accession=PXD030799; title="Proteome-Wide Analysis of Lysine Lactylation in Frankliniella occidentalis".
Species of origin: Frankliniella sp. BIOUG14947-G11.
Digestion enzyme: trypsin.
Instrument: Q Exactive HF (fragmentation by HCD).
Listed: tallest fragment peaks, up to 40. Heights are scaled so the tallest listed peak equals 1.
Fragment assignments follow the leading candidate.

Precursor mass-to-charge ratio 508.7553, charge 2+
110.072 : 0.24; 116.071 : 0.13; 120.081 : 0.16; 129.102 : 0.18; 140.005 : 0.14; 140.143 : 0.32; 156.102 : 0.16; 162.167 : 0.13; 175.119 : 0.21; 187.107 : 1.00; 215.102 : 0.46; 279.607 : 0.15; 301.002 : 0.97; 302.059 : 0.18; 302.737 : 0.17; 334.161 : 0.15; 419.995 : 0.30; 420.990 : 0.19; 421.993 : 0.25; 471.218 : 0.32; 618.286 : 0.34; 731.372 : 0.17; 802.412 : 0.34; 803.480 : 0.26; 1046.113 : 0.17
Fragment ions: H immonium (110.072) | F immonium (120.081) | a2 (187.107) | b2 (215.102) | y2 (334.161) | y3 (471.218) | y4 (618.286) | y5 (731.372) | y6 (802.412)
Proposed sequence: DVAIFHK(+72.02)D, fairly high
PTMs: lactylation on K7
Formula: C46H69N11O15
Theoretical neutral mass: 1015.4975 Da
From protein: Allergen Cr-PI-like (LOC113204018, A0A6J1S6G5)
Location: 694-701
Order taken from the database: D1-V2, K7-D8